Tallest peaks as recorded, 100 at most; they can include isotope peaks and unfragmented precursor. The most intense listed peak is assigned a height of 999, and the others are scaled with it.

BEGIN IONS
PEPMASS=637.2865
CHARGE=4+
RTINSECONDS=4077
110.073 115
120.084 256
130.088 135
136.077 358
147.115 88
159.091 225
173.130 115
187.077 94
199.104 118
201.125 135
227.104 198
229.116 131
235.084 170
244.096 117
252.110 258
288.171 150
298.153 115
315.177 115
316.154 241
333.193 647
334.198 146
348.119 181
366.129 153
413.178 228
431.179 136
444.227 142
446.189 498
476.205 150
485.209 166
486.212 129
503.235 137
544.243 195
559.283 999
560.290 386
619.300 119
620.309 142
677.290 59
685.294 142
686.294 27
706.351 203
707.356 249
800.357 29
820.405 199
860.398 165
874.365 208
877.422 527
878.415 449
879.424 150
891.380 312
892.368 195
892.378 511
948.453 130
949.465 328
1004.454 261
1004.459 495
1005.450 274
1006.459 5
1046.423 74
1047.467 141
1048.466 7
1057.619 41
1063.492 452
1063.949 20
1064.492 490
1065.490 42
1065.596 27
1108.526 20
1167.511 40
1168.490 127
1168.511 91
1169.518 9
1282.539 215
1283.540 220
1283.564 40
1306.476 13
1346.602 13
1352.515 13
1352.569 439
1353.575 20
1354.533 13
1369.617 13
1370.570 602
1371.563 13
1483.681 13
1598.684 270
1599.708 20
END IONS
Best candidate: NHSHATQ(deam)DLYDSIDAGNFPEWK
How sure: outside chance
Next best: NHSHATQDLYDSIDAGNFPEWK isolated at M+1 (outside chance)
The 1 Da shift has two readings: isotope or deamidation.
Neutral mass: 2545.117 Da
Annotated peaks under the best match: 559.28: y4; 333.19: y2; 1370.57: b12; 877.42: y7; 1064.49: y9 iso1; 1063.49: y9; 1352.57: b12-H2O; 560.29: y4 iso1; 136.08: immonium Y; 1005.45: b9; 1598.68: b14; 252.11: b2; 120.08: immonium F; 316.15: DSI internal; 159.09: immonium W; 1283.54: b11; 874.37: b8-H2O; 706.35: y5; 820.41: y6; 227.10: PE internal; 892.37: b8; 348.12: YDS-H2O internal; 235.08: b2-NH3; 860.40: y7-NH3; 366.13: YDS internal; 476.21: b4; 334.20: y2 iso1; 444.23: y3-H2O; 503.24: b9^2+; 431.18: DSID internal; 130.09: y1-NH3; 201.13: SI internal; 948.45: y8; 244.10: DAG internal; 173.13: SI-CO internal; 110.07: immonium H; 1168.51: b10; 147.12: y1; 1065.49: y9 iso2; 1353.58: b12-H2O iso1; 1371.56: b12 iso1; 1483.68: b13; 1169.52: b10 iso1; 1006.46: b9 iso1

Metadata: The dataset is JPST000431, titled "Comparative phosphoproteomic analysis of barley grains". Sample conditions: organism: Hordeum vulgare; material: seed embryo; extract: phosphopeptide enrichment (HAMMOC). The proteins underwent trypsin digestion. Acquisition instrument: TripleTOF 5600.